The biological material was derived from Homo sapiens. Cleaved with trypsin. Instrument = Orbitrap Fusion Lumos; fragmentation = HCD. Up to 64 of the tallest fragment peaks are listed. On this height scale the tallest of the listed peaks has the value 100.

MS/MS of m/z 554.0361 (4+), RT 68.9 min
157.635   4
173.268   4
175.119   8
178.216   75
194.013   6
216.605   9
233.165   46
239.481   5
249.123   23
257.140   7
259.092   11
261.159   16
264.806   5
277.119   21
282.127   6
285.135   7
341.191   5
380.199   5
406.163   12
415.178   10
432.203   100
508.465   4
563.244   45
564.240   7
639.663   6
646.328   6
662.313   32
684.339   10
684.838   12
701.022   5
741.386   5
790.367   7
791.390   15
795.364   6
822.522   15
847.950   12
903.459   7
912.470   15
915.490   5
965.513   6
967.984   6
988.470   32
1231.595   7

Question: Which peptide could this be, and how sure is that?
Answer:
#1 IFEELTLHK[GG]PTQVMPC[Carbamidomethyl]R 0.99

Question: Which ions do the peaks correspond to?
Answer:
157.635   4 unassigned
173.268   4 unassigned
175.119   8 y1
178.216   75 unassigned
194.013   6 unassigned
216.605   9 y3(2+)
233.165   46 a2
239.481   5 unassigned
249.123   23 internal FE-CO
257.140   7 unassigned
259.092   11 internal EE
261.159   16 b2
264.806   5 unassigned
277.119   21 internal FE
282.127   6 y4(2+)
285.135   7 unassigned
341.191   5 unassigned
380.199   5 unassigned
406.163   12 internal FEE
415.178   10 y3-NH3
432.203   100 y3
508.465   4 unassigned
563.244   45 y4
564.240   7 unassigned
639.663   6 unassigned
646.328   6 unassigned
662.313   32 y5
684.339   10 y10(2+)
684.838   12 y10(2+)+i
701.022   5 unassigned
741.386   5 unassigned
790.367   7 y6
791.390   15 unassigned
795.364   6 unassigned
822.522   15 unassigned
847.950   12 y13(2+)
903.459   7 y14-H2O(2+)
912.470   15 y14(2+)
915.490   5 unassigned
965.513   6 b8-H2O
967.984   6 y15-H2O(2+)
988.470   32 y8
1231.595   7 unassigned

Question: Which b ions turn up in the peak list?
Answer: b2.

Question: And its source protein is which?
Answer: Kelch-like ECH-associated protein 1 (KEAP1, Q14145), residues 304 to 320.

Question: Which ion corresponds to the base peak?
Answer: At m/z 432.203: y3, corresponding to the last 3 residues (PCR), charge 1+.

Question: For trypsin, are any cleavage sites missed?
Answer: None were missed.